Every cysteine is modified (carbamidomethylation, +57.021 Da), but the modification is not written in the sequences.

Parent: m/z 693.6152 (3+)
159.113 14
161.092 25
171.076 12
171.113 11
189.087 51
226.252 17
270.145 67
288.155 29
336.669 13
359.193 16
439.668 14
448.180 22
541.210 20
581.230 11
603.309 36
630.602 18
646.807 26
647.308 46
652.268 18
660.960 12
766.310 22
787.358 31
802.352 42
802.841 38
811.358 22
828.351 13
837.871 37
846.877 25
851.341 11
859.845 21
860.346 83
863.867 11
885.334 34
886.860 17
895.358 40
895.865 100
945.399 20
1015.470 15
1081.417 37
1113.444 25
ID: ANHEEANEADLDS[Phospho]PSGSQK
Probability: 0.98
Next best: nothing close
Modifications: phosphorylation on S13
Calculated mass: 2077.8226 Da
Bonds covered: 8 of 18
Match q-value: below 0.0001
Precursor neutral mass: 2077.824 Da
Peak identities:
159.113 14 n/a
161.092 25 n/a
171.076 12 n/a
171.113 11 n/a
189.087 51 n/a
226.252 17 n/a
270.145 67 n/a
288.155 29 n/a
336.669 13 y7-H3PO4++
359.193 16 n/a
439.668 14 b8-NH3++
448.180 22 b8++
541.210 20 b10++
581.230 11 b5
603.309 36 y6
630.602 18 n/a
646.807 26 n/a
647.308 46 n/a
652.268 18 b6
660.960 12 precursor-H3PO4+++
766.310 22 b7
787.358 31 y8-H3PO4
802.352 42 n/a
802.841 38 n/a
811.358 22 n/a
828.351 13 n/a
837.871 37 n/a
846.877 25 n/a
851.341 11 n/a
859.845 21 n/a
860.346 83 n/a
863.867 11 n/a
885.334 34 y8
886.860 17 n/a
895.358 40 b8
895.865 100 n/a
945.399 20 n/a
1015.470 15 y10-H3PO4
1081.417 37 b10
1113.444 25 y10

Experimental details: The material is from Arabidopsis thaliana. Recorded for this sample: strain: Col-0; genotype: wild type; material: root; treatment: abscisic acid (ABA); dose: 50 µM; time: 0 min; extract: phosphopeptide enrichment (HAMMOC). The peptides result from digestion with trypsin. Mass spectrometer Q Exactive, fragmentation HCD.